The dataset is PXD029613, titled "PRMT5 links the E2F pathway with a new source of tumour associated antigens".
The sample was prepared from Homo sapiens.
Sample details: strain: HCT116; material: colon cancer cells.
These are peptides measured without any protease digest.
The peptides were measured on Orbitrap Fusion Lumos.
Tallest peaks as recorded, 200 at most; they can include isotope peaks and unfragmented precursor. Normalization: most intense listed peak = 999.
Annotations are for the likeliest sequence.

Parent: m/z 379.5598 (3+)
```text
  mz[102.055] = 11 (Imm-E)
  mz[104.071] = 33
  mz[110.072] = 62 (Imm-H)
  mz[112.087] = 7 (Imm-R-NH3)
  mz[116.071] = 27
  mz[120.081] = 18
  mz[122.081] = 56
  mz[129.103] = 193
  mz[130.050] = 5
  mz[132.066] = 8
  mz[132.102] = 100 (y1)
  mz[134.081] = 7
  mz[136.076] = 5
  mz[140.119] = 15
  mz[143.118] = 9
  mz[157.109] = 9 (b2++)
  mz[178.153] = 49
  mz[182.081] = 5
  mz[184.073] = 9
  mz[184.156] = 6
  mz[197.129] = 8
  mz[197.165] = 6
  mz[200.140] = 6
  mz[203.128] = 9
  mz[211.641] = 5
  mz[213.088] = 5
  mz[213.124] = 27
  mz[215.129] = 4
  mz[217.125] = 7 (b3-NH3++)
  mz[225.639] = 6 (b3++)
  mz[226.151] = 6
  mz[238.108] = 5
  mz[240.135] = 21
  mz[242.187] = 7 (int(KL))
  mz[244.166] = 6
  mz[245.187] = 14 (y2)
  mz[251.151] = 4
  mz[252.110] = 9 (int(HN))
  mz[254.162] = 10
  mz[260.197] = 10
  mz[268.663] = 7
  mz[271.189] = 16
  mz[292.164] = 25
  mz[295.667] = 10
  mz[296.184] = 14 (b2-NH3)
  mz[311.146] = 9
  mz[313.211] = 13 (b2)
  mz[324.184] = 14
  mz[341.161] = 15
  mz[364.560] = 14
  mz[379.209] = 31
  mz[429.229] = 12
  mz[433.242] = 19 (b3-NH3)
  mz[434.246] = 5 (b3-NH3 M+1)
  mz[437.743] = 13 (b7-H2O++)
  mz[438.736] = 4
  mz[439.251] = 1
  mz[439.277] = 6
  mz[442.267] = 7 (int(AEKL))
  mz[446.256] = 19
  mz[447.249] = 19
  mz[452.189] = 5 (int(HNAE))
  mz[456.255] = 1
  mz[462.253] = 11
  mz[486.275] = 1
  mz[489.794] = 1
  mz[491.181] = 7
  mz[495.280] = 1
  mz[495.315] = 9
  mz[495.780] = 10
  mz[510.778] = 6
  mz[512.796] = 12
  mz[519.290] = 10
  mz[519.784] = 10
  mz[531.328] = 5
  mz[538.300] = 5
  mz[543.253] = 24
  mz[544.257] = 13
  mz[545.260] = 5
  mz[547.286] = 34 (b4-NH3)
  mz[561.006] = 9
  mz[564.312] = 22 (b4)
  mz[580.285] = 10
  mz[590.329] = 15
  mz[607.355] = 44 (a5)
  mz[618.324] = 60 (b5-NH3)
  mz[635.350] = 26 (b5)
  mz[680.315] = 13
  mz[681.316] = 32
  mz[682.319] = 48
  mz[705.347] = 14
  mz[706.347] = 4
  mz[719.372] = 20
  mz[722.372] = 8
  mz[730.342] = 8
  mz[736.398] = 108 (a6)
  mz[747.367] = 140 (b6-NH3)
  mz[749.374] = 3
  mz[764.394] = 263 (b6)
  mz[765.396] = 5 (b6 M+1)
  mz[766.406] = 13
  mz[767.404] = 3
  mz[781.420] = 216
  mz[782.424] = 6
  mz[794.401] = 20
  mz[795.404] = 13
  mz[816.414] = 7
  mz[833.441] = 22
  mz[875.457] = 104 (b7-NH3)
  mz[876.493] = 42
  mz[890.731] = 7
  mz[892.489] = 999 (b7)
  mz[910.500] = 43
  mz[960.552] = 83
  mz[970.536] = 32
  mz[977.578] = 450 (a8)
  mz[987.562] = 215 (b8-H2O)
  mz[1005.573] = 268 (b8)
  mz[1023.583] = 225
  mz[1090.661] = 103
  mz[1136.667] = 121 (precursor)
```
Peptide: RRHNAEKLL
How sure: 0.99
Formula: C48H85N19O13
Monoisotopic mass: 1135.6574 Da
Bond coverage: 7 of 8
Protein: Zinc finger protein 24 (ZNF24, P17028)
Taxon: Homo sapiens